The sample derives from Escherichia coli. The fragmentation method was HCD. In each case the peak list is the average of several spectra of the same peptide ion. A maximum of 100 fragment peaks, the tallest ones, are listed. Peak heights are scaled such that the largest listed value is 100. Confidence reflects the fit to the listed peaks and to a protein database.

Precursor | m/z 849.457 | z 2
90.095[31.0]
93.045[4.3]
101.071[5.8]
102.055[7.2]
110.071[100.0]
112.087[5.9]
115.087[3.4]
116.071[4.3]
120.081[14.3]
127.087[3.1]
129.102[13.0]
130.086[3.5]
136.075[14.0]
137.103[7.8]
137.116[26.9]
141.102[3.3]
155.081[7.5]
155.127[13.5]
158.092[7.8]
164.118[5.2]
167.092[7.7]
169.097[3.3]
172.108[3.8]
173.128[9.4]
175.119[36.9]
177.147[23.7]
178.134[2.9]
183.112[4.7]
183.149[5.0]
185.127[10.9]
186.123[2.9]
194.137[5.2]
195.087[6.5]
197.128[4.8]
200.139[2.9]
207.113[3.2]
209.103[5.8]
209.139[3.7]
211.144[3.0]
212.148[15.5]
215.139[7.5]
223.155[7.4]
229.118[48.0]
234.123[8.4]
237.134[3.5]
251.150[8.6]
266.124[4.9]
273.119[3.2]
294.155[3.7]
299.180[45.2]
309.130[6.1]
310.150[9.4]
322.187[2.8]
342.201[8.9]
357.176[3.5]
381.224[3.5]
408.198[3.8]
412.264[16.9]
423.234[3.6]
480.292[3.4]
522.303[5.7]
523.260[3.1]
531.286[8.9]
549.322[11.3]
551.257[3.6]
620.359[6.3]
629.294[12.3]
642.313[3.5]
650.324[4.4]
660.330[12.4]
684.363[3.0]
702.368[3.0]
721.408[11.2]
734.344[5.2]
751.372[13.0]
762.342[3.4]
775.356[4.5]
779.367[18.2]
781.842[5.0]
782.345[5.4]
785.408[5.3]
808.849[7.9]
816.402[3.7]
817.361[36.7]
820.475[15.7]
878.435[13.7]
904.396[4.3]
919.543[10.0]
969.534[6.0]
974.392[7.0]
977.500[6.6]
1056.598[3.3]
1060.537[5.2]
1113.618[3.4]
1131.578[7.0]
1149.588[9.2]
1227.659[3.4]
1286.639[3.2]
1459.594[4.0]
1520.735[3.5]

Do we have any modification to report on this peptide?
Yes, it has a heavy SILAC label on K16.

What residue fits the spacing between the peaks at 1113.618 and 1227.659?
The observed gap, 114.041, agrees with the residue mass of asparagine (N), 114.043.

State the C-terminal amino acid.
Residue: lysine (K).

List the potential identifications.
VELENGHVVTAHISGK(+8)
Reliability: near certain

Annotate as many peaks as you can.
immonium E = 102.06, immonium H = 110.07, y(1)-H2O = 137.12, y(1) = 155.13, int. GH-CO = 167.09, y(2)-H2O = 194.14, int. GH = 195.09, int. AH = 209.10, int. HV-CO = 209.14, y(2) = 212.15, int. HI-CO = 223.16, b(2) = 229.12, int. HV = 237.13, int. HI = 251.15, int. GHV = 294.16, y(3) = 299.18, int. NGH = 309.13, int. TAH = 310.15, int. AHI = 322.19, b(3) = 342.20, int. LEN = 357.18, int. NGHV = 408.20, y(4) = 412.26, int. TAHI = 423.23, y(5) = 549.32, y(6) = 620.36, b(6) = 642.31, y(7) = 721.41, a(7) = 751.37, b(7)-NH3 = 762.34, b(7) = 779.37, y(8) = 820.48, b(8) = 878.44, y(9) = 919.54, b(9) = 977.50, y(10) = 1056.60, b(10)-H2O = 1060.54, y(11) = 1113.62, b(11)-H2O = 1131.58, b(11) = 1149.59, y(12) = 1227.66, b(12) = 1286.64